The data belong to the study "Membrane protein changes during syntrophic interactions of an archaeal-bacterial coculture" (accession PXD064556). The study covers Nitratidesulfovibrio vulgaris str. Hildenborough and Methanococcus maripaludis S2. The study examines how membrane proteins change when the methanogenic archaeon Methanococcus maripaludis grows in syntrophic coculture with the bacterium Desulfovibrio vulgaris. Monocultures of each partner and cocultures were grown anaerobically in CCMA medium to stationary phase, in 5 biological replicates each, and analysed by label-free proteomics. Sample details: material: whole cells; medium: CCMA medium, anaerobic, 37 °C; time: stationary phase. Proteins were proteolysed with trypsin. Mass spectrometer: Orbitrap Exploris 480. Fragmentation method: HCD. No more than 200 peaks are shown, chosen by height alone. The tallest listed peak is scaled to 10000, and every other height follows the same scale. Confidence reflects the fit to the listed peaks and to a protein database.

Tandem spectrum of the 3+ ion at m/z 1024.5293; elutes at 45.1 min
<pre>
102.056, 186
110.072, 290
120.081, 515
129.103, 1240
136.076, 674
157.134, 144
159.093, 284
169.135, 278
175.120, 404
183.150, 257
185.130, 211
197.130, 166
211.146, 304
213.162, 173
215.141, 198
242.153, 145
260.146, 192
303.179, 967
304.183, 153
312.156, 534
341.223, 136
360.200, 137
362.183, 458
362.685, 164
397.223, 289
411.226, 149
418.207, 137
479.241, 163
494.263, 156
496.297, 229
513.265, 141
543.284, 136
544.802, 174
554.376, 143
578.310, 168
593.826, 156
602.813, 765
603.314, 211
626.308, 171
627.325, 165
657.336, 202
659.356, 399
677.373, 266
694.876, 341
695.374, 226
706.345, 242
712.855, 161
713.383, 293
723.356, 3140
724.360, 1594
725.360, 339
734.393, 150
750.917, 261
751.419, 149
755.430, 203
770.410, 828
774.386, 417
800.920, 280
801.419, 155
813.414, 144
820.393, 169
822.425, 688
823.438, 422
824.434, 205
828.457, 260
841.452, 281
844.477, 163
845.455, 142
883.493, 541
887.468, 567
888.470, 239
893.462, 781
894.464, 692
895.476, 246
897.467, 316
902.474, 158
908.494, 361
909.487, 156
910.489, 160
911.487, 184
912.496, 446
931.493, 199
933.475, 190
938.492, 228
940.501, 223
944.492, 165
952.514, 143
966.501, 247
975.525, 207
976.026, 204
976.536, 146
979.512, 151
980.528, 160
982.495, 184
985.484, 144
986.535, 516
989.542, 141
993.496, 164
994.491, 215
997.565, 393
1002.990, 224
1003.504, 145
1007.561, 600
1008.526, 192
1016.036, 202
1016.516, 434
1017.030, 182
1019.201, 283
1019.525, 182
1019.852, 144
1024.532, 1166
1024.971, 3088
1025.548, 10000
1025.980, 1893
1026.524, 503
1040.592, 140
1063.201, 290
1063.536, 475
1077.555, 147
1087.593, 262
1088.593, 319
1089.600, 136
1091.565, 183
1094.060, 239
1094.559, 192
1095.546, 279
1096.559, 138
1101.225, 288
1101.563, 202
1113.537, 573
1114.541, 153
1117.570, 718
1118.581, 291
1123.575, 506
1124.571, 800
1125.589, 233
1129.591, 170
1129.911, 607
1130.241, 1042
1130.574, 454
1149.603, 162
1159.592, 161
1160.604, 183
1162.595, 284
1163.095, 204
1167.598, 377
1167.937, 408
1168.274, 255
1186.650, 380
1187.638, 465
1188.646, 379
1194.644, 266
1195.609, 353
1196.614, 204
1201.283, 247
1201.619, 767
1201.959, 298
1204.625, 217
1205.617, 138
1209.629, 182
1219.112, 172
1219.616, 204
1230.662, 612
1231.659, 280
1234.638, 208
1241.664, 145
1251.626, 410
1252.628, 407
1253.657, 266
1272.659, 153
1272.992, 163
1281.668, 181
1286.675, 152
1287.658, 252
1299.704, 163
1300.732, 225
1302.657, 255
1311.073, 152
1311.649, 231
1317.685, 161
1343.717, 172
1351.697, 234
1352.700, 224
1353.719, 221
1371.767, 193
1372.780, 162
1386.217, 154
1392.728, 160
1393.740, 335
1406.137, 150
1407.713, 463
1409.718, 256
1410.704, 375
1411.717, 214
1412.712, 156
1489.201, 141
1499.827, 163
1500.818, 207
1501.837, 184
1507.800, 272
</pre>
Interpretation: KMPIWVANFVLAEYGTGAVMAVPAHDQR
Certainty: 0.90
Alternatives: none
Mods: none
Chemical formula: C140H215N37O37S2
Monoisotopic mass: 3070.5521 Da
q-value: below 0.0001
Protein: Leucine--tRNA ligase (leuS, Q72CT7)
Order not shown by the fragments: K1-M2, P3-V6, A7-N8, L11-E13, G15-T16, G17-A18, V19-M20, A24-H25
Peak annotations: y6 at 723.356, y6 M+1 at 724.360, precursor+++ at 1024.532, y2 at 303.179, y8 at 893.462, y8 M+1 at 894.464, y7 at 822.425, imm(Y) at 136.076, imm(F) at 120.081, y10 at 1123.575, y6++ at 362.183, b14-NH3++ at 823.438, y12 at 1251.626, y12 M+1 at 1252.628, y1 at 175.120, b10 at 1186.650, y6 M+2 at 725.360, b9 M+1 at 1088.593, imm(H) at 110.072, int(PIW) at 397.223, imm(W) at 159.093, b12-NH3++ at 677.373, b9 at 1087.593, y14 at 1409.718, b18-NH3++ at 966.501, b21++ at 1125.589, int(PIWV) at 496.297, b8 at 940.501, b13 M+1 at 1500.818, b6 at 755.430, b19-NH3++ at 1016.036, b2 at 260.146, imm(E) at 102.056, y5 at 626.308, y6++ M+1 at 362.685, b13 at 1499.827, b16-NH3++ at 902.474, b10++ at 593.826, y2 M+1 at 304.183, y3 at 418.207, b9 M+2 at 1089.600
Looks chimeric with: LTGGDVNYLMVLDGELGQR (2+, m/z 1025.52): b2 at 215.141, y3 at 360.200, b6 at 543.284, b8 at 820.393, y8 at 887.468, b9 at 933.475, y9 at 986.535, y10 at 1117.570, y11 at 1230.662